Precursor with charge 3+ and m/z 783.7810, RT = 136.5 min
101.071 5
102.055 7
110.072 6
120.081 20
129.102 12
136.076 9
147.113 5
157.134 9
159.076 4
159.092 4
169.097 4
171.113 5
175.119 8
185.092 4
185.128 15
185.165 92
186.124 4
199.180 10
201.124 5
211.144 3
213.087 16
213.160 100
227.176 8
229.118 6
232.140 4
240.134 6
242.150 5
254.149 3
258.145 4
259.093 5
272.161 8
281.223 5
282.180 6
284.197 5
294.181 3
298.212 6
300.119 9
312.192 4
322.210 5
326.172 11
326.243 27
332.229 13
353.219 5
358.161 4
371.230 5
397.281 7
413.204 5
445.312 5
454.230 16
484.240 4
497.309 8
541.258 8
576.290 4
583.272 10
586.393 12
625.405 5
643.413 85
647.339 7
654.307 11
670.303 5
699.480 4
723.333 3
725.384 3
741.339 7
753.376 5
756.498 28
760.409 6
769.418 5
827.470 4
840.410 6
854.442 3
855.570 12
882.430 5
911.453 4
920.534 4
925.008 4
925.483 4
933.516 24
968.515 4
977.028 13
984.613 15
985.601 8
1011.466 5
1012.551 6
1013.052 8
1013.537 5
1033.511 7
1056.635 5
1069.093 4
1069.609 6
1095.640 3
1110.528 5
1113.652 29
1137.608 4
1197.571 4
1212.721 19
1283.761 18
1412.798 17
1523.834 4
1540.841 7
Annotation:
m/z 147.113: y1 +K
m/z 332.229: y2 +K[Carbamidomethyl]
m/z 445.312: y3 +L
m/z 643.413: y5 +PT
m/z 322.210: y5++
m/z 756.498: y6 +L
m/z 855.570: y7 +V
m/z 984.613: y8 +E
m/z 1113.652: y9 +E
m/z 1212.721: y10 +V
m/z 1283.761: y11 +A
m/z 1412.798: y12 +E
m/z 827.470: y14++ +LQ
m/z 933.516: y16++ +PD
m/z 977.028: y17++ +S
m/z 1012.551: y18++ +A
m/z 1069.093: y19++ +L
m/z 213.160: b2 +VL
m/z 326.243: b3 +L
m/z 397.281: b4 +A
m/z 1137.608: b11
m/z 129.102: y1-H2O
m/z 625.405: y5-H2O
m/z 1095.640: y9-H2O
m/z 1523.834: y13-NH3
m/z 925.008: y16-NH3++
m/z 968.515: y17-NH3++
m/z 185.165: a2
m/z 157.134: int. LA-CO
m/z 159.076: int. AS
m/z 171.113: int. AV
m/z 185.092: int. SP
m/z 185.128: int. LA
m/z 199.180: int. LL-CO
m/z 201.124: int. DL-CO
m/z 211.144: int. LP
m/z 213.087: int. PD
m/z 227.176: int. LL
m/z 229.118: int. DL
m/z 242.150: int. LQ
m/z 254.149: int. LAS-H2O
m/z 259.093: int. EE
m/z 272.161: int. LAS
m/z 294.181: int. LPT-H2O
m/z 298.212: int. LLA
m/z 300.119: int. SPD
m/z 312.192: int. LPT
m/z 326.172: int. PDL
m/z 358.161: int. VEE
m/z 413.204: int. SPDL
m/z 454.230: int. PDLQ
m/z 497.309: int. PTLK[Carbamidomethyl]
m/z 583.272: int. PDLQE
m/z 654.307: int. PDLQEA
m/z 101.071: Imm-Q
m/z 102.055: Imm-E
m/z 1013.052: y18++ isotope
Rank 1: VLLASPDLQEAVEEVLPTLK[Carbamidomethyl]K
Probability correct: 90%
Formula: C106H181N25O34
Theoretical neutral mass: 2348.3203 Da
Precursor error: +0.4 ppm
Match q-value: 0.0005
Observed mass: 2348.321 Da

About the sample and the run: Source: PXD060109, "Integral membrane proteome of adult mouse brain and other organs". The origin of the sample is Mus musculus. Sample details: genotype: wild type; material: kidney; extract: integral membrane fraction (carbonate-extracted); time: adult. The digestion used trypsin.